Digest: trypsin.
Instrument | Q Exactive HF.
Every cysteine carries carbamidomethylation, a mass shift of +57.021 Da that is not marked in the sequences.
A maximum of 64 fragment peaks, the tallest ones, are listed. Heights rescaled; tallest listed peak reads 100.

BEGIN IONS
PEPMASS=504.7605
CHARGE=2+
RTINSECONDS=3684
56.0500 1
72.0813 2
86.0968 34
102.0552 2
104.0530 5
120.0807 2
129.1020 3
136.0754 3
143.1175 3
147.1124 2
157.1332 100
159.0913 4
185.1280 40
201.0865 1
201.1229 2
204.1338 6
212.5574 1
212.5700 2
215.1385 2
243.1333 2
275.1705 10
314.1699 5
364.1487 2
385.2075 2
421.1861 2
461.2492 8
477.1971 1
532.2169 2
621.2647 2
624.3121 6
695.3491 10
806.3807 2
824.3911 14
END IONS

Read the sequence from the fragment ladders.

The precursor, m/z 504.7605 with charge state 2+, has neutral mass 1007.506 Da.

The y ions, taken from the C-terminus, build up from water plus a proton (19.018):
y1 147.1124: +128.0946 = K
y2 204.1338: +57.0214 = G
y3 275.1705: +71.0367 = A
y4 461.2492: +186.0787 = W
y5 624.3121: +163.0629 = Y
y6 695.3491: +71.0370 = A
y7 824.3911: +129.0420 = E
How far from the last y ion to MH+? 184.12 = possibly A + L/I (order not shown)

b series (read from the N-terminus; start 1.007, a proton):
b2 185.1280: +184.1207 = possibly A + L/I (order not shown)
b3 314.1699: +129.0419 = E
b4 385.2075: +71.0376 = A

That gives [184.1207 Da]EAYWAGK; these steps do not settle the rest.

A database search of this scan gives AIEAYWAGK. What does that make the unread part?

184.1207 = AI (calculated 184.121)
The peptide's calculated mass is 1007.508 Da.

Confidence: near certain, 99%
Fragment annotation:
* 86.0968 = imm(L/I)
* 102.0552 = imm(E)
* 129.1020 = y1-H2O
* 136.0754 = imm(Y)
* 147.1124 = y1
* 157.1332 = a2
* 159.0913 = imm(W)
* 185.1280 = b2
* 201.0865 = EA internal
* 204.1338 = y2
* 215.1385 = IE-CO internal
* 243.1333 = IE internal
* 275.1705 = y3
* 314.1699 = b3
* 364.1487 = EAY internal
* 385.2075 = b4
* 421.1861 = AYW internal
* 461.2492 = y4
* 624.3121 = y5
* 695.3491 = y6
* 806.3807 = y7-H2O
* 824.3911 = y7